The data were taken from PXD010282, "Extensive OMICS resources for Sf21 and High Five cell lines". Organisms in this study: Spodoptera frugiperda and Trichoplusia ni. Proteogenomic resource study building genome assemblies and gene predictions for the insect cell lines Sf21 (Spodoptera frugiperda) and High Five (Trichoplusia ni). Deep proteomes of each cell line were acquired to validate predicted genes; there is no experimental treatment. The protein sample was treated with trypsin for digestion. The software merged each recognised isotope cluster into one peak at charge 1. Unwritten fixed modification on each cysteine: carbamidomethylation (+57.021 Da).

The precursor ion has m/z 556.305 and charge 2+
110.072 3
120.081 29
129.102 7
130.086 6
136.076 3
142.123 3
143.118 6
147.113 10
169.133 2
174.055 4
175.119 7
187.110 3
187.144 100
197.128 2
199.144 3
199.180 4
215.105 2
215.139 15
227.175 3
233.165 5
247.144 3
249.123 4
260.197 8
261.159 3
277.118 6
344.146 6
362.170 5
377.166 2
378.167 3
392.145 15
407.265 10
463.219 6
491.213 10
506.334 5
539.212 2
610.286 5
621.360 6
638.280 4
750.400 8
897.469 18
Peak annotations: 120.081 F immonium; 129.102 y1-H2O; 130.086 y1-NH3; 147.113 y1; 187.144 a2; 197.128 b2-H2O; 215.139 b2; 233.165 LF-CO internal; 247.144 VF internal; 249.123 FE-CO internal; 260.197 y2; 261.159 LF internal; 277.118 FE internal; 344.146 EDV internal; 362.170 DVF internal; 392.145 FED internal; 407.265 y3; 491.213 FEDV internal; 506.334 y4; 621.360 y5; 750.400 y6; 897.469 y7
Sequence: TLFEDVFIK (prob. 99%)
Monoisotopic mass: 1110.5961 Da